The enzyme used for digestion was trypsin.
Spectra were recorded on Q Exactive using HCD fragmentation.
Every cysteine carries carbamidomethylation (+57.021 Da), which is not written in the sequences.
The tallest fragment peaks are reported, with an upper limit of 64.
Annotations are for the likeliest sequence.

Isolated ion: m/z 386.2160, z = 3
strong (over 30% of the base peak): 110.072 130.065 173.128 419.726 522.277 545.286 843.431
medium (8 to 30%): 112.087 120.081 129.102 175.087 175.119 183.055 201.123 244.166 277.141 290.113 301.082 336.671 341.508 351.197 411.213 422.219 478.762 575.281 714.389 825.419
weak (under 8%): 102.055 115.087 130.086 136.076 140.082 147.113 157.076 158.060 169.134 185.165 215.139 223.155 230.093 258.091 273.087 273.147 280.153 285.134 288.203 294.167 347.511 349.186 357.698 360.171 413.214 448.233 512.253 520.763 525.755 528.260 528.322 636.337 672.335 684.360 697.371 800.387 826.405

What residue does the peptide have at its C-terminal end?
Lysine (K).

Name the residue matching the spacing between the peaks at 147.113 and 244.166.
A residue mass of 97.053, that of proline (P), matches the observed gap of 97.053.

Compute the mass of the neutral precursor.
Take the m/z, subtract 1.00728, multiply what remains by 3, and you get 1155.626 Da.

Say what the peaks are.
147.113 [y1], 244.166 [y2], 528.322 [y4], 714.389 [y6], 357.698 [y6 2+], 843.431 [y7], 422.219 [y7 2+], 478.762 [y8 2+], 522.277 [y9 2+], 201.123 [b2], 129.102 [y1-H2O], 130.086 [y1-NH3], 349.186 [y6-NH3 2+], 825.419 [y7-H2O], 826.405 [y7-NH3], 413.214 [y7-H2O 2+], 448.233 [b8-H2O 2+], 173.128 [a2], 102.055 [immonium E], 112.087 [immonium R-NH3]

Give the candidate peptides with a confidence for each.
1. LSLEGERQPK [very high, 99%]